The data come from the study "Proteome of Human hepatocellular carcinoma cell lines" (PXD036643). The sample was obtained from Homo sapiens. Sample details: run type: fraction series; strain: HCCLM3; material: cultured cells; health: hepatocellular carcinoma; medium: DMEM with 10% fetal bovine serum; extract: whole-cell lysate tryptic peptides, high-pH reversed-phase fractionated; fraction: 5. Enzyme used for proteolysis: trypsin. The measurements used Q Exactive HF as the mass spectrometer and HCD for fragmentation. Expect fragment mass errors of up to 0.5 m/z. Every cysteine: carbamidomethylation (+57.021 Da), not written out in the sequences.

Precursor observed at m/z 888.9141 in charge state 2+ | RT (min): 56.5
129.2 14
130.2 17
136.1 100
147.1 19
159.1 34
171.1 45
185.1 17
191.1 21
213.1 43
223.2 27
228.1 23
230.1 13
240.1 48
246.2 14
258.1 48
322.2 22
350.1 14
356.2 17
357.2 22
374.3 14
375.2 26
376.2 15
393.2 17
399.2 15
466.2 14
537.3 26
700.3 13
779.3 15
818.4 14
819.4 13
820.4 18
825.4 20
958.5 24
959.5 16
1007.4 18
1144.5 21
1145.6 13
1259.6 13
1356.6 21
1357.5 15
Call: LGSYPDWGSNYYQVK
Conf.: 99%
Chemical formula: C83H113N19O25
Share of listed intensity explained: 68%
Termini: one end was not made by the enzyme
Order taken from the database: L1-G2, G8-N10
Fragment assignments: {"136.1": "Imm-Y", "240.1": "b3-H2O", "258.1": "b3", "171.1": "b2", "159.1": "Imm-W", "537.3": "y4", "958.5": "y8", "228.1": "y2-H2O", "357.2": "y3-NH3", "1144.5": "y9", "1356.6": "y11", "147.1": "y1", "130.2": "y1-NH3", "393.2": "a4", "356.2": "y3-H2O", "959.5": "y8 13C", "1357.5": "y11 13C", "374.3": "y3", "129.2": "y1-H2O", "246.2": "y2", "1259.6": "y10", "819.4": "b7", "700.3": "y5", "1145.6": "y9 13C", "230.1": "a3"}